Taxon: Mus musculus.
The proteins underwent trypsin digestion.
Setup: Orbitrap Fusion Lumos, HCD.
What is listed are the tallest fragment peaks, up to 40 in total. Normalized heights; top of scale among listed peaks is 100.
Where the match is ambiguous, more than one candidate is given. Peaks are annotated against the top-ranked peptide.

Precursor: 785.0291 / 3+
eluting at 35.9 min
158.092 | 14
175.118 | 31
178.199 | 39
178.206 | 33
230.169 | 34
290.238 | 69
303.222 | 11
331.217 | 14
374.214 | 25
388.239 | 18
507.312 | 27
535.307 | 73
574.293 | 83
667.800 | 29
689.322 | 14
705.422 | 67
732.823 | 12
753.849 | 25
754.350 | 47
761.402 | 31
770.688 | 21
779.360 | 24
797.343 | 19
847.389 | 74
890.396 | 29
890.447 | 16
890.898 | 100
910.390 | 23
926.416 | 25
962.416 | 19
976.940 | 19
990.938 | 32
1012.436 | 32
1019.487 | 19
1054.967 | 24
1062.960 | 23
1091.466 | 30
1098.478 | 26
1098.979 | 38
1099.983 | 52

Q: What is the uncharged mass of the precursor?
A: The neutral mass is 2352.065 Da, from (m/z − 1.00728) × 3.

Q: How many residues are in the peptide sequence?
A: 19 residues.

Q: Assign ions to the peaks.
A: 175.118 -> y1; 374.214 -> y3; 574.293 -> y5; 689.322 -> y6; 847.389 -> y8; 962.416 -> y9; 1091.466 -> y10; 667.800 -> y12(2+); 331.217 -> b1; 388.239 -> b2; 535.307 -> b3; 761.402 -> b5; 890.447 -> b6; 1019.487 -> b7; 753.849 -> b11(2+); 890.396 -> b14(2+); 158.092 -> y1-17; 303.222 -> a1; 507.312 -> a3; 779.360 -> precursor-17(3+); 230.169 -> cleaved tag

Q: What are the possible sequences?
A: (+229.16)-TGFPEEESREDGTDAEQAR
Confidence in the match: 99%

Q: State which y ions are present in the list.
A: y1, y3, y5, y6, y8, y9, y10 and y12.

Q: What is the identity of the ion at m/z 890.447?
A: It is b6 at m/z 890.447: the first 6 residues (TGFPEE), charge 1+.

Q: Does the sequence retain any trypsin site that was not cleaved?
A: 1 missed: after R9.

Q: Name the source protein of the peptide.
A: Transport and Golgi organization protein 1 homolog (Mia3, Q8BI84), residues 652 to 670.